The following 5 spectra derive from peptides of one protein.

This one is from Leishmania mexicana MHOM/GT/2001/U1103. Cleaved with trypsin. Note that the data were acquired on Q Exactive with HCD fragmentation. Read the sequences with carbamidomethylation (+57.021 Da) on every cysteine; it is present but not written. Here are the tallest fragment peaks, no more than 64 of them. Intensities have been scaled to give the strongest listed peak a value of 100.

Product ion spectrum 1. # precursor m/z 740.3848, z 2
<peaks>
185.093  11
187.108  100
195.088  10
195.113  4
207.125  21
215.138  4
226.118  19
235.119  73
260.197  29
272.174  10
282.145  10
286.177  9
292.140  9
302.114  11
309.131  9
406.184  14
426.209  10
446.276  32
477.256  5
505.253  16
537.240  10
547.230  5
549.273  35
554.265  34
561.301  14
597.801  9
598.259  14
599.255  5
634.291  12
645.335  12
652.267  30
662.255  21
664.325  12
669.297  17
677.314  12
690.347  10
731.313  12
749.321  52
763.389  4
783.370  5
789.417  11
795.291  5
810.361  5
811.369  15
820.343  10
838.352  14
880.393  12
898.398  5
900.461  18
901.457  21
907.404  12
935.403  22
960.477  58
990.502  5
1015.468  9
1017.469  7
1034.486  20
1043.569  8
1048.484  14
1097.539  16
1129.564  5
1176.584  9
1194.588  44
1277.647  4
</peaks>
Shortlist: {"SVVPHGNVEDWLK": "confident, 99%"}
Peak annotations: 187.108 b2, 260.197 y2, 286.177 b3, 292.140 internal PHG, 309.131 internal HGN, 406.184 internal PHGN, 446.276 y3, 505.253 internal PHGNV, 549.273 y9²⁺, 561.301 y4, 597.801 y10²⁺, 634.291 internal PHGNVE, 690.347 y5, 789.417 y6, 901.457 b9-H2O, 960.477 y8, 1017.469 b10-NH3, 1034.486 b10, 1097.539 y9, 1176.584 y10-H2O, 1194.588 y10

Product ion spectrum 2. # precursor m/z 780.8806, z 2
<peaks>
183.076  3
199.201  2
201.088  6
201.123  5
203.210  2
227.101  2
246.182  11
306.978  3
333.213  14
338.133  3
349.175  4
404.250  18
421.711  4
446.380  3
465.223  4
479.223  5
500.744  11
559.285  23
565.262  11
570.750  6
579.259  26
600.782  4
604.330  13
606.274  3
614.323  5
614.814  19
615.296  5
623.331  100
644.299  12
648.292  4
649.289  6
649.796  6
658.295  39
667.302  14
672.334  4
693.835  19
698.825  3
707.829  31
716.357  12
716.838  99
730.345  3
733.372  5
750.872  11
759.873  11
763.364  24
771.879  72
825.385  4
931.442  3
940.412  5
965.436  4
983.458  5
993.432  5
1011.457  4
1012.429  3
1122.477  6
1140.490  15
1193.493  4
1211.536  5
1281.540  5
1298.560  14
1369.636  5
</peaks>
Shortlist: {"EADARREEAEASVK": "probable, 90%"}
Peak annotations: 183.076 b2-H2O, 201.088 b2, 246.182 y2, 333.213 y3, 404.250 y4, 479.223 b8²⁺, 570.750 b10-NH3²⁺, 579.259 b10²⁺, 604.330 y6, 606.274 b11-NH3²⁺, 614.323 y11-H2O²⁺, 614.814 y11-NH3²⁺, 623.331 y11²⁺, 649.289 b12-H2O²⁺, 649.796 b12-H2O²⁺ M+1, 658.295 b12²⁺, 672.334 y12-NH3²⁺, 698.825 b13-H2O²⁺, 707.829 b13²⁺, 716.357 y13²⁺, 733.372 y7, 771.879 prec-H2O²⁺, 940.412 b8-NH3, 1011.457 b9-NH3, 1140.490 b10-NH3, 1211.536 b11-NH3, 1298.560 b12-NH3

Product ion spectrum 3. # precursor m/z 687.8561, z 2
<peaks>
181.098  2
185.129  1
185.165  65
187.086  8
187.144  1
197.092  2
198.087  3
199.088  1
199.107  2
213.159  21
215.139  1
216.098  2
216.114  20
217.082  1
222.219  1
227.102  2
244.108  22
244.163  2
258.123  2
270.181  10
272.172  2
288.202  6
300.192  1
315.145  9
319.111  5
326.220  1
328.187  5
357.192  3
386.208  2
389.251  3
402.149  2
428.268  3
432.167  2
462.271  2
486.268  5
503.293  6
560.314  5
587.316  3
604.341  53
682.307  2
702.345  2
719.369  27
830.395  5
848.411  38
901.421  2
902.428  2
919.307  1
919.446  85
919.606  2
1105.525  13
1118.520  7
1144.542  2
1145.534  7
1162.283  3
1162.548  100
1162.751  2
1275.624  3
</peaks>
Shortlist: {"VIGWAEDTNTIR": "confident, 99%"}
Peak annotations: 185.165 a2, 187.144 internal TI-CO, 198.087 internal TN-H2O, 213.159 b2, 215.139 internal TI, 216.098 internal TN, 216.114 internal GW-CO, 217.082 internal DT, 244.108 internal GW, 258.123 internal WA, 270.181 b3, 288.202 y2, 315.145 internal GWA, 357.192 internal IGW, 389.251 y3, 486.268 y4-NH3, 503.293 y4, 587.316 y5-NH3, 604.341 y5, 702.345 y6-NH3, 719.369 y6, 830.395 y7-H2O, 848.411 y7, 902.428 y8-NH3, 919.446 y8, 1105.525 y9, 1144.542 y10-H2O, 1162.548 y10, 1275.624 y11

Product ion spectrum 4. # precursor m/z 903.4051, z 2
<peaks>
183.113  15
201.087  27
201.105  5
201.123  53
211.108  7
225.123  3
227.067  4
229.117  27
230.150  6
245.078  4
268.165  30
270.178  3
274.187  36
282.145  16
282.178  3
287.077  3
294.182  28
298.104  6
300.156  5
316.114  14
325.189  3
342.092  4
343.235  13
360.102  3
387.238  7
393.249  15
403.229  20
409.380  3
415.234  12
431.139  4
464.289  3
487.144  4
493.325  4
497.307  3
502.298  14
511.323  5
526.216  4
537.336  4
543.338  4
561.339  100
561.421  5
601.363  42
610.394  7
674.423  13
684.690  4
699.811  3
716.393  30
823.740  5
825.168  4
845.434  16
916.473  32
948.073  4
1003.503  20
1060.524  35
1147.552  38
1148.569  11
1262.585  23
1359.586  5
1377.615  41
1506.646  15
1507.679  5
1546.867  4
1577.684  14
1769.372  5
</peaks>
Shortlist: {"EVAEDDSGSAEDVVEVR": "confident, 99%"}
Peak annotations: 201.087 internal AE, 201.123 a2, 211.108 b2-H2O, 227.067 internal ED-H2O, 229.117 b2, 245.078 internal ED, 274.187 y2, 282.145 b3-H2O, 298.104 internal AED-H2O, 300.156 b3, 316.114 internal AED, 342.092 internal EDD-H2O, 360.102 internal EDD, 403.229 y3, 431.139 internal AEDD, 502.298 y4, 526.216 b5-H2O, 601.363 y5, 716.393 y6, 845.434 y7, 916.473 y8, 1003.503 y9, 1060.524 y10, 1147.552 y11, 1262.585 y12, 1359.586 y13-H2O, 1377.615 y13, 1506.646 y14, 1577.684 y15

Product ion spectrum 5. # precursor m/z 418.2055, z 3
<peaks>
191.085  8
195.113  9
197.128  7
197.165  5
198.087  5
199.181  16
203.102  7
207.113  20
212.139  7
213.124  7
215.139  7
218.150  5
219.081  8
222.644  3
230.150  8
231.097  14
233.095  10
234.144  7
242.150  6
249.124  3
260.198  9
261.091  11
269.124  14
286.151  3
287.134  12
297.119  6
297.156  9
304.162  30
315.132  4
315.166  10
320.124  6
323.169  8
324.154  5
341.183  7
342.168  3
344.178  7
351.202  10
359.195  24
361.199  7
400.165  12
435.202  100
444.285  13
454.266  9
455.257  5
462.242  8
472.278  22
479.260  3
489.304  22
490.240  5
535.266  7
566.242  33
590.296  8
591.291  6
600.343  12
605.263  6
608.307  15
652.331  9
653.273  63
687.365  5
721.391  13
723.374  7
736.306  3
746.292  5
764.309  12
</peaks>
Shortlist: {"KTEIQSMMER": "confident, 99%"}
Peak annotations: 191.085 internal SM-CO, 203.102 internal TE-CO, 212.139 b2-H2O, 213.124 b2-NH3, 219.081 internal SM, 230.150 b2, 231.097 internal TE, 233.095 internal ME-CO, 242.150 internal IQ, 261.091 internal ME, 286.151 y2-H2O, 287.134 y2-NH3, 304.162 y2, 341.183 b3-H2O, 342.168 b3-NH3, 359.195 b3, 435.202 y3, 444.285 a4, 454.266 b4-H2O, 455.257 b4-NH3, 472.278 b4, 566.242 y4, 600.343 b5, 653.273 y5, 687.365 b6, 764.309 y6-NH3
Likely also present: LLEQGFK (2+, m/z 417.74): 351.202 y3, 479.260 y4, 608.307 y5, 721.391 y6

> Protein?
Dynein heavy chain (LMXM_28_0610, E9AZM2).